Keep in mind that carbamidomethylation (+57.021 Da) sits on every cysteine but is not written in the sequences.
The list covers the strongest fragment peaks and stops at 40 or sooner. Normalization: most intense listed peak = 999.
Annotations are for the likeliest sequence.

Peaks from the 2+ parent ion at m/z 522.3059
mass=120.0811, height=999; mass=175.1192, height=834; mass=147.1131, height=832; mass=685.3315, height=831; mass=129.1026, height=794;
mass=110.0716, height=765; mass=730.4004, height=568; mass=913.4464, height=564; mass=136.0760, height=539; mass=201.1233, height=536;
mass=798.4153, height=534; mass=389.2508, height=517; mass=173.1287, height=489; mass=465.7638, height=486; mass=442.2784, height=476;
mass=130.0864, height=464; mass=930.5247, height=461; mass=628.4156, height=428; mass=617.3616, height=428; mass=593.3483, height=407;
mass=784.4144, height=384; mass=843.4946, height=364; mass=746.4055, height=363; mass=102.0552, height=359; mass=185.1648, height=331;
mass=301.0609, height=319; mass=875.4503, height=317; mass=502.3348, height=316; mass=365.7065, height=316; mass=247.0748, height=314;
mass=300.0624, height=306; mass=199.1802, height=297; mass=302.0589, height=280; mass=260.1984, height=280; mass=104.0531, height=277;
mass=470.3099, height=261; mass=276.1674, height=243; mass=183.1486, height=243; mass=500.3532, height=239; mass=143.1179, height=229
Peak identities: y1 +K (147.1131); y2 +L (260.1984); y4 +WF (593.3483); y5 +H (730.4004); y5 2+ (365.7065); y6 +L (843.4946); y7 +S (930.5247); y7 2+ (465.7638); b2 +LS (201.1233); b6 (784.4144); y1-H2O (129.1026); y1-NH3 (130.0864); a2 (173.1287); imm. H (110.0716); imm. F (120.0811)
Putative IDs:
  LSLHWFLK (prob. 99%)
Elemental formula: C53H78N12O10; Calculated mass: 1042.5964 Da; Mass error: +0.8 ppm; Bonds covered: 6 of 7; Stretches of unproven order: W5-F6

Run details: Origin (species): Vibrio cholerae O1 biovar El Tor str. N16961. Sample details: strain: N16961; material: membrane fraction; fraction: gel band 10. For digestion, trypsin was used. Run on Orbitrap Fusion Lumos.